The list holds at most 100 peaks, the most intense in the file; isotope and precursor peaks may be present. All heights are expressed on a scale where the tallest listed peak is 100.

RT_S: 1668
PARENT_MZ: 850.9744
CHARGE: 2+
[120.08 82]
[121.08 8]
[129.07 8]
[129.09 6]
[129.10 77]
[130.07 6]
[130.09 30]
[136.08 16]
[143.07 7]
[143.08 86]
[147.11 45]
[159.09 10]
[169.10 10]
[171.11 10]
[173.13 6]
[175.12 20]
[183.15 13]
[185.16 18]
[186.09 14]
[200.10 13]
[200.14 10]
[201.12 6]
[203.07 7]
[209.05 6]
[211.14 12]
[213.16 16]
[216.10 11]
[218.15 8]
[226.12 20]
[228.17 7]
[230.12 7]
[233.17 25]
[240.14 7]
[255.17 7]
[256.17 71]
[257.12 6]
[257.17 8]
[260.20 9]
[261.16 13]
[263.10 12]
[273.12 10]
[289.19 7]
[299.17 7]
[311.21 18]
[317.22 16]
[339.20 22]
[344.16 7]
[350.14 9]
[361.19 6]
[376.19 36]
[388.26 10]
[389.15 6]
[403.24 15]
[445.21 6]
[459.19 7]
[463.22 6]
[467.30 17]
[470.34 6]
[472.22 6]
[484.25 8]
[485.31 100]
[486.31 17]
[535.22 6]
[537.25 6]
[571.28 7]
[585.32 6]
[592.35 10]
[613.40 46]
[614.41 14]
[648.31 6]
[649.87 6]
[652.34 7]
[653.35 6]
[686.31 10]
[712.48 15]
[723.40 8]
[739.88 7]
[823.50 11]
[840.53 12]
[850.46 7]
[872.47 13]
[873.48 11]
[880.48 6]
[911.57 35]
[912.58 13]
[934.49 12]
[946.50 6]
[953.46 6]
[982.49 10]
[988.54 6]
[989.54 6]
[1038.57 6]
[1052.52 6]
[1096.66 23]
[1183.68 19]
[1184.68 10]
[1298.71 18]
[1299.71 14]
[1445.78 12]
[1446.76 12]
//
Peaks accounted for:
| m/z | ion |
|---|---|
| 485.31 | y5 |
| 143.08 | b1 |
| 120.08 | imm(F) |
| 129.10 | y1-H2O |
| 256.17 | b2 |
| 613.40 | y6 |
| 147.11 | y1 |
| 376.19 | int. LFD |
| 911.57 | y9 |
| 130.09 | y1-NH3 |
| 233.17 | int. LF-CO |
| 1096.66 | y11 |
| 339.20 | int. PAGL |
| 226.12 | int. PAG |
| 1183.68 | y12 |
| 1298.71 | y13 |
| 486.31 | y5 13C |
| 317.22 | y3 |
| 403.24 | b3 |
| 712.48 | y7 |
| 186.09 | int. GQ |
| 614.41 | y6 13C |
| 1299.71 | y13 13C |
| 261.16 | int. LF |
| 912.58 | y9 13C |
| 200.10 | int. QA |
| 263.10 | int. FD |
| 1445.78 | y14 |
| 840.53 | y8 |
| 823.50 | y8-NH3 |
| 388.26 | y4 |
| 273.12 | int. SGQ |
| 169.10 | int. PA |
| 171.11 | int. GL |
| 592.35 | y12^2+ |
| 1184.68 | y12 13C |
| 260.20 | y2 |
| 350.14 | int. FDS |
| 723.40 | y14^2+ |
| 129.07 | int. AG |
| 257.17 | b2 13C |
| 121.08 | imm(F) 13C |
| 344.16 | int. SGQA |
| 228.17 | a2 |
| 299.17 | int. AQV |
| 203.07 | int. DS |
| 649.87 | y13^2+ |
| 463.22 | int. LFDS |
| 257.12 | int. GQA |
Interpretation: (+43.01)-VLFDSGQAQVKPAGLK
How sure: 90%
Modifications: carbamylation on the N-terminus
Elemental formula: C76H125N21O23
Precursor mass error: +5.0 ppm
Cleavages seen: 14 of 15
Protein: OmpA-like domain-containing protein (NITMOv2_2507, A0A0K2GD97)
Location: 390-405

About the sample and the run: Source species: Nitrospira moscoviensis. Sample details: strain: M-1; genome: NZ_CP011801.1; material: cells; medium: NOB mineral salts medium with nitrite; setting: membrane bioreactor, steady state; extract: membrane protein fraction (DDM solubilised). Protein digestion was performed with trypsin. Recorded on Q Exactive.